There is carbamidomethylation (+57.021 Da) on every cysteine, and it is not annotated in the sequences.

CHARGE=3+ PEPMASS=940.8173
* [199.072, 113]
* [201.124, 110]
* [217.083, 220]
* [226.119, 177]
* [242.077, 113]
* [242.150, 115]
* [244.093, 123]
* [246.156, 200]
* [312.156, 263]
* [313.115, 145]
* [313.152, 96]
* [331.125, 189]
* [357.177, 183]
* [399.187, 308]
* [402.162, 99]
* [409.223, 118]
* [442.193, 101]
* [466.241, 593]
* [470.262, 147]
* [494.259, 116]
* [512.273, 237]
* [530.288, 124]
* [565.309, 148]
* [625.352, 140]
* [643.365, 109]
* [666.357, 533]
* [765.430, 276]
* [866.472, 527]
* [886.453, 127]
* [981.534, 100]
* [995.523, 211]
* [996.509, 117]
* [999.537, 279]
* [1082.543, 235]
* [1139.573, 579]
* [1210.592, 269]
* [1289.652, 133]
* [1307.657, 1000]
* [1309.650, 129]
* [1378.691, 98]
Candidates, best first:
1) DTLSLLDQLIAGSDAPAGSETVTVGYAR | 99%
Mods: none; Molecular formula: C121H198N32O45; Precursor mass error: +4.0 ppm; Explained intensity: 92%; Backbone bonds with an ion: 18 of 27; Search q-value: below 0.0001; Observed mass: 2819.430 Da; Order not shown by the fragments: D1-T2, L3-L5, D7-Q8, I10-D14, A27-R28
Fragment matches: b2-H2O+ = 199.07, int(LS) = 201.12, b2+ = 217.08, int(PAG) = 226.12, int(QL) = 242.15, int(DQ) = 244.09, y2+ = 246.16, b3-H2O+ = 312.16, int(PAGS) = 313.15, int(AGSD) = 331.13, int(LDQ) = 357.18, b4-H2O+ = 399.19, y3+ = 409.22, int(PAGSE) = 442.19, y4+ = 466.24, int(LLDQ) = 470.26, b5-H2O+ = 512.27, b5+ = 530.29, y5+ = 565.31, b6-H2O+ = 625.35, b6+ = 643.37, y6+ = 666.36, y7+ = 765.43, y8+ = 866.47, b8+ = 886.45, b9-H2O+ = 981.53, y9+ = 995.52, b9+ = 999.54, y10+ = 1082.54, y11+ = 1139.57, y12+ = 1210.59, y13-H2O+ = 1289.65, y13+ = 1307.66, y14+ = 1378.69

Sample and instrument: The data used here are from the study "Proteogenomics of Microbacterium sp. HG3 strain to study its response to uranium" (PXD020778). Organism of origin: Microbacterium sp. Experimental condition: strain: HG3. The protease used was trypsin. Instrument of acquisition: Q Exactive HF.